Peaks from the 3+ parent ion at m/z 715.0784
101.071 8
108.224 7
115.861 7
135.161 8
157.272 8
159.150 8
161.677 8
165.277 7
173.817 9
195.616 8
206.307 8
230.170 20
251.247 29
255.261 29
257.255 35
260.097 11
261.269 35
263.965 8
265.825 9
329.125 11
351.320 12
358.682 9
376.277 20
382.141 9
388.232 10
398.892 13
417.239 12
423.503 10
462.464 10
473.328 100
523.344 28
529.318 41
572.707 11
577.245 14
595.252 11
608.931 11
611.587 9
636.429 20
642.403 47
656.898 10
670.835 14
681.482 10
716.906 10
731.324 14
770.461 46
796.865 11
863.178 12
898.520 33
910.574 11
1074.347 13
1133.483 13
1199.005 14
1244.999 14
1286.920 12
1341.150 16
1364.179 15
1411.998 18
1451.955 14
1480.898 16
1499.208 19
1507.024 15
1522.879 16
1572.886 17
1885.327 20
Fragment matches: 376.277 is y1 | 473.328 is y2 | 529.318 is b3 | 642.403 is b4 | 770.461 is b5 | 898.520 is b6 | 101.071 is Q immonium | 230.170 is whole tag
Plausible peptides: {"[TMT6plex]-DALIQQLVSMENVPK[TMT6plex]": "90%"}
Modified residues: a TMT 6/10/11-plex tag on the N-terminus and a TMT 6/10/11-plex tag on K15; Calculated monoisotopic mass: 2142.2124 Da; Precursor error: +0.4 ppm; Protein: Coiled-coil domain-containing protein 170 (MGAL_10B083858, A0A8B6BSQ3); Residues: 105-119; Species: Mytilus galloprovincialis; Precursor neutral mass: 2142.213 Da

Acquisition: The sample originates from Mytilus galloprovincialis. The proteins underwent trypsin digestion. Run on LTQ Orbitrap Elite.